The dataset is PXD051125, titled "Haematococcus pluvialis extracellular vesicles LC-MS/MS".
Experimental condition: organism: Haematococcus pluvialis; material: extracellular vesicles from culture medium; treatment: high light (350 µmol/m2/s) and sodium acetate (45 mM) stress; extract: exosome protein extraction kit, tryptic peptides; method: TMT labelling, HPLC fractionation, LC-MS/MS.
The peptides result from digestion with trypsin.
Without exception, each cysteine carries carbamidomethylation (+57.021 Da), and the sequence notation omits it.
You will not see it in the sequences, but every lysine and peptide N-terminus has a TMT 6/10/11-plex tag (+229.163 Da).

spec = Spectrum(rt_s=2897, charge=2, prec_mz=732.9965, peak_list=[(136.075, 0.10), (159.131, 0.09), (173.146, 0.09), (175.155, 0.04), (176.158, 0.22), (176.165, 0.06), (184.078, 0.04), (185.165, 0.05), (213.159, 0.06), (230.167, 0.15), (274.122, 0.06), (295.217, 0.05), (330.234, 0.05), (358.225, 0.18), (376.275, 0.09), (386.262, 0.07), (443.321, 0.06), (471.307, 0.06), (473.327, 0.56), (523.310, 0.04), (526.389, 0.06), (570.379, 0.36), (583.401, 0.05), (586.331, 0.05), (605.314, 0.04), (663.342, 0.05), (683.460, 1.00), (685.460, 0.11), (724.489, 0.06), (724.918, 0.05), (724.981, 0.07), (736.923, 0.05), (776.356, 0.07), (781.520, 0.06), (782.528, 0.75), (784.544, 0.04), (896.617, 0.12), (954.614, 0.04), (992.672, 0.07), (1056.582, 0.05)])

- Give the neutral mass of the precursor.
  1463.978 Da, i.e. (m/z − 1.00728) × 2.

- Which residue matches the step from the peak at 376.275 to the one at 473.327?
  The residue mass of proline (P) is 97.053, which matches the gap of 97.052.

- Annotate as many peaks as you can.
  {"376.275": "y1 +K", "473.327": "y2 +P", "358.225": "b1 +Q", "471.307": "b2 +L", "570.379": "b3 +V", "683.460": "b4 +L", "782.528": "b5 +V", "992.672": "b7 +PI", "330.234": "a1", "443.321": "a2", "724.489": "precursor-NH3^2", "185.165": "int(LV-CO)", "213.159": "int(LV)", "230.167": "whole tag"}

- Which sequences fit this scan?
  QLVLVPIPK 0.99

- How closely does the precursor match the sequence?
  Referenced to the computed m/z of 732.9995, the error is -4.1 ppm.

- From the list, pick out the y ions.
  y1 and y2.